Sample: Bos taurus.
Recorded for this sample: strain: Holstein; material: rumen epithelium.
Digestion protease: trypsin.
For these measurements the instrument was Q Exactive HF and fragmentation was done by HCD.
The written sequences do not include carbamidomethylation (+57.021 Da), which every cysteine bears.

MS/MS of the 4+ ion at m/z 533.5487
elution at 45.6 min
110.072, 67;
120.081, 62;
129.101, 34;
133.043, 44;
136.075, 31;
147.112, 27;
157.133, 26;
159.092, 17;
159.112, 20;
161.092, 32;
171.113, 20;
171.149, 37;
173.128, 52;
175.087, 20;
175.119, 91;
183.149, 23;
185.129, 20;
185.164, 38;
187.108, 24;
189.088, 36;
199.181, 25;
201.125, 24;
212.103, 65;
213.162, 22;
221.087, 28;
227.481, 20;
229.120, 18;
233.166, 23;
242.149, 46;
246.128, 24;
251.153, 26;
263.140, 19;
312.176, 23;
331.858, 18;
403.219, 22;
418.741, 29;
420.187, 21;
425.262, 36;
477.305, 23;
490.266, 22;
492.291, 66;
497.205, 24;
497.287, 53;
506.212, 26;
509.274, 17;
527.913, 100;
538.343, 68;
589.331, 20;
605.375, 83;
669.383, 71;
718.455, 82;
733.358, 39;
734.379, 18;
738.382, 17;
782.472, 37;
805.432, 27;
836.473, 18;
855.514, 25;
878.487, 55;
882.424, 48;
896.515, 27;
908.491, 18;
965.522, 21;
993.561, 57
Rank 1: VLIHSVSLDSSPNLMLLHR
Certainty: 99%
Runners-up: none found
PTMs: none
Chemical formula: C94H159N27O27S
Theoretical neutral mass: 2130.1619 Da
Precursor error: +1.8 ppm
Share of listed intensity explained: 27%
Bonds covered: 9 of 18
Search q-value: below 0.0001
Order taken from the database: V1-L2, I3-S11
Assigned peaks: 110.07 (immonium H) | 175.12 (y1) | 185.16 (a2) | 213.16 (b2) | 312.18 (y2) | 331.86 (y8³⁺) | 425.26 (y3) | 497.29 (y8²⁺) | 538.34 (y4) | 669.38 (y5) | 782.47 (y6) | 896.52 (y7) | 993.56 (y8)
Likely co-fragmented peptide: TSCLLFLGR, 2+, precursor 533.79. Ions: 189.09 (b2) | 492.29 (y4) | 605.38 (y5) | 718.46 (y6) | 878.49 (y7) | 965.52 (y8)